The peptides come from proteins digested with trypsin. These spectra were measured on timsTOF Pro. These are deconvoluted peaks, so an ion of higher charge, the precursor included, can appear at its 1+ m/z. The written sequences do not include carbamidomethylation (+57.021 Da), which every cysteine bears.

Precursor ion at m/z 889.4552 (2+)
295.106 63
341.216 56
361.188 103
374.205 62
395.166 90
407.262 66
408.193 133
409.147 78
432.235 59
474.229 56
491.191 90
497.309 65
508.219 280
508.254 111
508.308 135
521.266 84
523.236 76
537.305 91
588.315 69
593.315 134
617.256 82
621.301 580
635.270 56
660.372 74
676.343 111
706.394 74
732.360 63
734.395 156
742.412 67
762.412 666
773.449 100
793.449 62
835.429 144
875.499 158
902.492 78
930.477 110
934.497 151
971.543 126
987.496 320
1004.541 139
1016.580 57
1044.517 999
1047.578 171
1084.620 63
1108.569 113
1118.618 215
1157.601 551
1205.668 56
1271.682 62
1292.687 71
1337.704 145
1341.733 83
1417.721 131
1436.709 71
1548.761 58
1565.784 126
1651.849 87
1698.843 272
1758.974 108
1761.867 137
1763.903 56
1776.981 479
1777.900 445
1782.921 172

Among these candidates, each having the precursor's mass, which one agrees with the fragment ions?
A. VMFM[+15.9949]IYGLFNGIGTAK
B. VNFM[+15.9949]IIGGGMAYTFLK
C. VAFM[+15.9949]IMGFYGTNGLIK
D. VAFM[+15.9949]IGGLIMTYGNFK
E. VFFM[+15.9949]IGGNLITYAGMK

B, namely VNFM[+15.9949]IIGGGMAYTFLK. Match counts for b and y ions: 1 for A, 12 for B, 0 for C, 0 for D and 1 for E.

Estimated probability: 99%
Assignments: {"y3": 407.262, "y4": 508.308, "y6": 742.412, "y8": 930.477, "y9": 987.496, "y10": 1044.517, "y11": 1157.601, "y13": 1417.721, "b3": 361.188, "b4": 508.219, "b5": 621.301, "b6": 734.395, "b4-NH3": 491.191, "a5": 593.315, "a6": 706.394, "parent": 1777.900, "IIGG internal": 341.216, "FM[+15.9949]I internal": 408.193}